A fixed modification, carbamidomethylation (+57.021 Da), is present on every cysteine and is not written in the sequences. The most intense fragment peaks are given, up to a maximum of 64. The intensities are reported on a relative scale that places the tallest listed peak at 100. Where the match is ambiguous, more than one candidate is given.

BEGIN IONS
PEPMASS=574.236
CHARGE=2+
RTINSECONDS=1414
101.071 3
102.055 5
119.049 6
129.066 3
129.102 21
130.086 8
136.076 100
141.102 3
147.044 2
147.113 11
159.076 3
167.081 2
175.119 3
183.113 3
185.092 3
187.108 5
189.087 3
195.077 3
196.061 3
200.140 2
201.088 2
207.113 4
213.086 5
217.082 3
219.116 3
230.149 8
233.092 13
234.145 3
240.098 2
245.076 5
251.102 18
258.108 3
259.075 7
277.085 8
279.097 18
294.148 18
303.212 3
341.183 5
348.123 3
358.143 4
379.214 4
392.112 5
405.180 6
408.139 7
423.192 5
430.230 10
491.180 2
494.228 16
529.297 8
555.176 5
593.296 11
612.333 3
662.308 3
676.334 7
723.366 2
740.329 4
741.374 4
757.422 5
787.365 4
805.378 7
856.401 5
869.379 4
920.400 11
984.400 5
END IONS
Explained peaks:
147.11  y1
294.15  y2
423.19  y3
494.23  y4
593.30  y5
740.33  y6
869.38  y7
984.40  y8
279.10  b2
408.14  b3
555.18  b4
129.10  y1-18
130.09  y1-17
230.15  y2-64
405.18  y3-18
430.23  y4-64
529.30  y5-64
676.33  y6-64
805.38  y7-64
920.40  y8-64
491.18  b4-64
251.10  a2
201.09  internal AE
217.08  internal DE-28
245.08  internal DE
259.08  internal EM[Oxidation]-18
277.09  internal EM[Oxidation]
348.12  internal AEM[Oxidation]
392.11  internal DEM[Oxidation]
102.06  immonium E
136.08  immonium Y
Peptide candidates:
- YDEM[Oxidation]VAEM[Oxidation]K, 99%
Modified residues: oxidation on M4 and oxidation on M8 | Monoisotopic mass: 1146.4573 Da | Explained intensity: 74% | Source protein: 14-3-3 domain-containing protein (D9Q98_001831, A0A9D4TVA7) | Species: Chlorella vulgaris | Residues the ladder does not order: none

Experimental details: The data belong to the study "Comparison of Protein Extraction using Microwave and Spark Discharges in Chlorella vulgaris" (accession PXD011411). Biological source: Chlorella vulgaris. Pellets bead-homogenised in TRIS/NaCl/TCEP buffer with CHAPS rinse; acetone precipitation, TCEP reduction, iodoacetamide alkylation, trypsin digestion, C18 stage-tip desalting; nano-LC reversed-phase C18 245 min gradient on Q Exactive, DDA Top10 HCD, label-free. Cleaved with trypsin. Instrument: Q Exactive (fragmentation by HCD).